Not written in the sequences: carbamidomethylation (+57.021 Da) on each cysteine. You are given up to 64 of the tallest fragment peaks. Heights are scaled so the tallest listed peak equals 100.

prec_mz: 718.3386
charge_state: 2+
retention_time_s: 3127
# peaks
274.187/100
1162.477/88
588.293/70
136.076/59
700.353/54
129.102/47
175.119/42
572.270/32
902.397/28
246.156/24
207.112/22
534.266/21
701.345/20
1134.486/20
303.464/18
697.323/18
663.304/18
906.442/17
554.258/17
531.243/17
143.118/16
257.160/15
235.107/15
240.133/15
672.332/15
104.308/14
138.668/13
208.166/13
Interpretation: MENRIEEMEVR
Match confidence: 0.99
Runners-up: none in contention
Mods: none
Error: +2.2 ppm
Intensity explained: 49%
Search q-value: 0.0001
Protein match: Modulator of liaIHGFSR (YvqIHGFEC) operon expression (BATR1942_14480, A0ABM5M0V8)
Position in protein: 170-180
Observed mass: 1434.663 Da
Peaks accounted for:
ion	m/z
y1	175.119
y2-NH3	257.160
y2	274.187
b4	531.243
y4	534.266
y9 2+	588.293
y5	663.304
b7	902.397
a9	1134.486
b9	1162.477

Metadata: Organism of origin: Bacillus atrophaeus ATCC 9372. Sample details: strain: ATCC 9372; material: spores; extract: SDS-PAGE single band, trypsin digest. Proteins were cut into peptides with trypsin. The instrument was Q Exactive HF.